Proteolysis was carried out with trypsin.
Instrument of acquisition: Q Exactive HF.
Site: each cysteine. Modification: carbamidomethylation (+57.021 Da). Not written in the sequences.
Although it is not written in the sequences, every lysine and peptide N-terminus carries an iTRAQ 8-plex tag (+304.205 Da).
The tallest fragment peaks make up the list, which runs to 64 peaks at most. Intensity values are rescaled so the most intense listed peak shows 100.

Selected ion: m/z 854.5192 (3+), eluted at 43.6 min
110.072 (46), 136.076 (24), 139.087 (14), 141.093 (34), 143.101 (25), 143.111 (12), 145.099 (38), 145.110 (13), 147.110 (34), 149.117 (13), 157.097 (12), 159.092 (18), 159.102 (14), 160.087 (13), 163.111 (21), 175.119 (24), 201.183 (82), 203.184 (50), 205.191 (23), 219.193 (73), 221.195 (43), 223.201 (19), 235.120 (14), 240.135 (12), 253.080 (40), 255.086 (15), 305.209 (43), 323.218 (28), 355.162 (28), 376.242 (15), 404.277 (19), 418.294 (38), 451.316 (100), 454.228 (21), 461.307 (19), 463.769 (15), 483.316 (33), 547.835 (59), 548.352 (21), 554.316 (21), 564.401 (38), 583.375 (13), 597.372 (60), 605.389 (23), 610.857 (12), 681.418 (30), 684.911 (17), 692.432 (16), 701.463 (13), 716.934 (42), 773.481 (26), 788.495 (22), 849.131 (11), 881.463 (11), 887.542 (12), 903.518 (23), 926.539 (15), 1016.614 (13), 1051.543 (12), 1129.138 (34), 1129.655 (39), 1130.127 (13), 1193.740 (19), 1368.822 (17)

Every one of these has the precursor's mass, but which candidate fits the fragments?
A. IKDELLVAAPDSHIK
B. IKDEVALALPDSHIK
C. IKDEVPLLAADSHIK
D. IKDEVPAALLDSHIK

D, i.e. IKDEVPAALLDSHIK.

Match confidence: 99%
Ion assignments: 451.316 y1+, 597.372 b5++, 547.835 b4++, 110.072 immonium H, 716.934 b8++, 418.294 b1+, 564.401 y2+, 483.316 b3++, 681.418 b7++, 773.481 b9++, 903.518 y5+, 788.495 y4+, 1193.740 b5+, 1368.822 y10+, 684.911 y10++, 1016.614 y6+, 701.463 y3+, 887.542 b11++, 240.135 PAA internal